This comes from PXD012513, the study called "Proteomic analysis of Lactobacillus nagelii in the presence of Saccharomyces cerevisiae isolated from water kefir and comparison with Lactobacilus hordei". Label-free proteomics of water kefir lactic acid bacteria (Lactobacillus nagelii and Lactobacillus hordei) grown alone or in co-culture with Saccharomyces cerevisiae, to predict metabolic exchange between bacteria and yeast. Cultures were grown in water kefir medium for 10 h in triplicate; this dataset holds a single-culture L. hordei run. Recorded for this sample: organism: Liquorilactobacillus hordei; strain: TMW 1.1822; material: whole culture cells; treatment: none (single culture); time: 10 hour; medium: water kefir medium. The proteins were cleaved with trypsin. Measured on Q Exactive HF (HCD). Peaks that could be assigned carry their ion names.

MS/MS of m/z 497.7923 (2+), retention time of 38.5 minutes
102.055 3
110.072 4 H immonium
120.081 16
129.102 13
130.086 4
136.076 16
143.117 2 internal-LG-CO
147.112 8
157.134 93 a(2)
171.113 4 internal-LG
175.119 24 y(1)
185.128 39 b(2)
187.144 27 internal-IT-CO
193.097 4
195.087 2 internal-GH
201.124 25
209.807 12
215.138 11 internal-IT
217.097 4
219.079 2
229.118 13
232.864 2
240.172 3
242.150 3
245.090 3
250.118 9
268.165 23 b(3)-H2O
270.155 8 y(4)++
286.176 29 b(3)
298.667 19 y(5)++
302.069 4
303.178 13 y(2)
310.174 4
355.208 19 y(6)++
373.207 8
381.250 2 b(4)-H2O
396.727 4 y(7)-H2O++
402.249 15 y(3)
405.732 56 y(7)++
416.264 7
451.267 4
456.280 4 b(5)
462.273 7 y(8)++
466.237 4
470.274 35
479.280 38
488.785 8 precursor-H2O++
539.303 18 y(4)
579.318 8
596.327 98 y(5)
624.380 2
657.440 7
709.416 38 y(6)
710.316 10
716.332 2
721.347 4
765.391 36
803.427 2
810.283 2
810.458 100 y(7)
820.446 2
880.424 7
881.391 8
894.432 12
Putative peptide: AITLGHVQR (confidence 99%)
Mods: none
Molecular formula: C43H75N15O12
Monoisotopic mass: 993.5720 Da
Precursor mass error: -1.9 ppm
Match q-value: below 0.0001